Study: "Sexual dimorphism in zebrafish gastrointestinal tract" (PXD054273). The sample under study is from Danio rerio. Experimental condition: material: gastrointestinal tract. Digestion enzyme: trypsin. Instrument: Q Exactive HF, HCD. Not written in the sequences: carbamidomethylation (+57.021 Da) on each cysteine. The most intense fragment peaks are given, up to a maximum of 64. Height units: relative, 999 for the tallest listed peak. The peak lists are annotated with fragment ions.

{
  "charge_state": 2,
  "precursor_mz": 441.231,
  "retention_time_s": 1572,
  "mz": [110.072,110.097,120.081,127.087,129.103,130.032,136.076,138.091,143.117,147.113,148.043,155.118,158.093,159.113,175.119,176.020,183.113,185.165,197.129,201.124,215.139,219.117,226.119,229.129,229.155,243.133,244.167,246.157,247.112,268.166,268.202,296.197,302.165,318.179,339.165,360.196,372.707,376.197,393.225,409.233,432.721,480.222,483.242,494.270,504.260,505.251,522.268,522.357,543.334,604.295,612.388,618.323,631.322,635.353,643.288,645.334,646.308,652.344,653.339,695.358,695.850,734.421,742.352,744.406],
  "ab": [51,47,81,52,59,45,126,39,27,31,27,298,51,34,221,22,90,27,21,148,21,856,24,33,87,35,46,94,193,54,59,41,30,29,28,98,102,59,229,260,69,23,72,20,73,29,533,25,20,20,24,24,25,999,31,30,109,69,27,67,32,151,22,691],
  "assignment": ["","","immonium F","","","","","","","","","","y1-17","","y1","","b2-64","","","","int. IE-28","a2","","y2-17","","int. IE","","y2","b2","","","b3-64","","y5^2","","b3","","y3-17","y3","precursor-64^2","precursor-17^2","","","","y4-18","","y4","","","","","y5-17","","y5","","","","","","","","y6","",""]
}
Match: M[+15.9949]VIEFAR (prob. 0.99)
PTMs: oxidation on M1
Monoisotopic mass: 880.4477 Da
Matched intensity: 60%
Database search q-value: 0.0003
Protein match: Beta-hexosaminidase (hexb, A0A8M2BJ34)
Species: Danio rerio
Precursor neutral mass: 880.447 Da
Order not shown by the fragments: none